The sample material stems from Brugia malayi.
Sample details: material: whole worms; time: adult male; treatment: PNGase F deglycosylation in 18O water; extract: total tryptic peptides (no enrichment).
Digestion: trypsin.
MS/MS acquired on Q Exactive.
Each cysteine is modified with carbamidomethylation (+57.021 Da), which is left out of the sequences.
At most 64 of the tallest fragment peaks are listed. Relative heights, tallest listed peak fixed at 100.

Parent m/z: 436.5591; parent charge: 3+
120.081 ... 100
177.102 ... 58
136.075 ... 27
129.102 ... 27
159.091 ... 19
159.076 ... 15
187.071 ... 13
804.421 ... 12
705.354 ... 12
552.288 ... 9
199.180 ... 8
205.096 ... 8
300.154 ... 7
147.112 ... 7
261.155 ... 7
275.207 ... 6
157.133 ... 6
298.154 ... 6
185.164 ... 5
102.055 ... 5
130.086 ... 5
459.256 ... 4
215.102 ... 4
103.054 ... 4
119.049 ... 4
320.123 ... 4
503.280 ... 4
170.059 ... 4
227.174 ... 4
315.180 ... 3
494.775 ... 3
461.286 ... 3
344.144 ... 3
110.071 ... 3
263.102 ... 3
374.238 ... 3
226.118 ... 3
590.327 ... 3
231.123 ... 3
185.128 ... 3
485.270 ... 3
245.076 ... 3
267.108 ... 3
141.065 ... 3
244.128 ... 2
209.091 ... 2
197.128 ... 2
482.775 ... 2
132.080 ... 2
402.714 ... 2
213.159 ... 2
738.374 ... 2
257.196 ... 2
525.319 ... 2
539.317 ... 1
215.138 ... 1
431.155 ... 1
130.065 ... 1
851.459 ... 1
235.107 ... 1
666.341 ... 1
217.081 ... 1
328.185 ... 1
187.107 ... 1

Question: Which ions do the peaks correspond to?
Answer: 147.112: y1 +K, 275.207: y2 +K, 461.286: y3 +W, 590.327: y4 +E, 705.354: y5 +D, 804.421: y6 +V, 402.714: y6++, 459.256: y7++ +L, 494.775: y8++ +A, 552.288: y9++ +D, 205.096: b2 +GF, 320.123: b3 +D, 129.102: y1-H2O, 130.086: y1-NH3, 257.196: y2-H2O, 177.102: a2, 157.133: internal AL-CO, 159.076: internal DA-CO, 185.128: internal AL, 185.164: internal LV-CO, 187.071: internal DA, 187.107: internal VD-CO, 213.159: internal LV, 215.102: internal VD, 217.081: internal DE-CO, 235.107: internal FD-CO, 245.076: internal DE, 263.102: internal FD, 300.154: internal DAL, 315.180: internal WK, 328.185: internal LVD, 344.144: internal VDE, 431.155: internal DEW, 102.055: imm. E, 120.081: imm. F, 159.091: imm. W

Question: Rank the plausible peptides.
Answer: GFDALVDEWKK
Probability: 99%

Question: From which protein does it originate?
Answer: Bm3307 (bma-unc-54.1, A0A0H5S2M8), residues 1441 to 1451; it is shared, with other genes numbering 1.

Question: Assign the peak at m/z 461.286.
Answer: It is y3 at m/z 461.286: the last 3 residues (WKK), charge 1+.

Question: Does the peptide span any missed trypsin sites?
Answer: 1, C-terminal to K10.

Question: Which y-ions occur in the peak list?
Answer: y1, y2, y3, y4, y5, y6, y7, y8 and y9.